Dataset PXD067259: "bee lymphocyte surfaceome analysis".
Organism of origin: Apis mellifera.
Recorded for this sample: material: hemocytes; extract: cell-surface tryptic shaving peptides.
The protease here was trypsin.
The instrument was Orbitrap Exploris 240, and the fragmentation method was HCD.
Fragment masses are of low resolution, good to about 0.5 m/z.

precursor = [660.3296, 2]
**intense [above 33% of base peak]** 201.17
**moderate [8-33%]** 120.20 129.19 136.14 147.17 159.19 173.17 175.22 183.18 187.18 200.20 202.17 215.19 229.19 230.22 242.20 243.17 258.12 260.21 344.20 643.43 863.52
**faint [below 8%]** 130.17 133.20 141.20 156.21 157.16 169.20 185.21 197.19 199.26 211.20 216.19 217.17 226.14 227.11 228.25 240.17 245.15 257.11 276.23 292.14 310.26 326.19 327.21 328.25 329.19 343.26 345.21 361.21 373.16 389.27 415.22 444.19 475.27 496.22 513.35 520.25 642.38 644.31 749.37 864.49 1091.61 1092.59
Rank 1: DIDINTQMIEK (99%)
Error: +0.6 ppm
Intensity explained: 41%
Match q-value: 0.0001
Taxon: Apis mellifera
Residues whose order the peaks leave open: D1-I2, T6-Q7
Labelled peaks:
mz,ion
201.17,a2
344.20,b3
229.19,b2
129.19,y1-H2O
147.17,y1
863.52,y7
258.12,y2-H2O
520.25,y4
1091.61,y9
276.23,y2
211.20,b2-H2O
389.27,y3
326.19,b3-H2O
749.37,y6
1092.59,y9 M+1